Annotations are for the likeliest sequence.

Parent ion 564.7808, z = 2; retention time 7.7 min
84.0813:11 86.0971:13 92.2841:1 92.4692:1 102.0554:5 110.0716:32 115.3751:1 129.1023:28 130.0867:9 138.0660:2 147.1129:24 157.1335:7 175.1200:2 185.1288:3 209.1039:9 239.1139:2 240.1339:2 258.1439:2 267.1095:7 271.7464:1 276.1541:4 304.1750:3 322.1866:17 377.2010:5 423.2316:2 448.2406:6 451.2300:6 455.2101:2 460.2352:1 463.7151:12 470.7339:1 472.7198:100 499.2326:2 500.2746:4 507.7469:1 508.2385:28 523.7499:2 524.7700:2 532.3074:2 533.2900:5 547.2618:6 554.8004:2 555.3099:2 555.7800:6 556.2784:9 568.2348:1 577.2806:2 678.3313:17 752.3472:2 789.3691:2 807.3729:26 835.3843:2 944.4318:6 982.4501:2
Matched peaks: 472.7198 = y8(2+) | 110.0716 = Imm-H | 129.1023 = y1-H2O | 508.2385 = y9(2+) | 807.3729 = y7 | 147.1129 = y1 | 322.1866 = b3 | 678.3313 = y6 | 86.0971 = Imm-L/I | 463.7151 = y8-H2O(2+) | 84.0813 = Imm-K-NH3 | 130.0867 = y1-NH3 | 209.1039 = int(AH) | 157.1335 = a2 | 267.1095 = int(HE) | 451.2300 = b4 | 555.7800 = precursor-H2O(2+) | 944.4318 = y8 | 448.2406 = y4 | 102.0554 = Imm-E | 377.2010 = y3 | 276.1541 = y2 | 185.1288 = b2 | 304.1750 = b3-H2O | 258.1439 = y2-H2O | 982.4501 = b9 | 577.2806 = y5 | 499.2326 = y9-H2O(2+) | 789.3691 = y7-H2O | 239.1139 = int(HE-CO) | 423.2316 = a4
Top hit: LAHETEATEK, firm
Elemental formula: C47H77N13O19
Calculated monoisotopic mass: 1127.5459 Da
Matched intensity: 88%
Bonds covered: 9 of 9
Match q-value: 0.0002
Neutral mass: 1127.547 Da

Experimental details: Digestion: trypsin.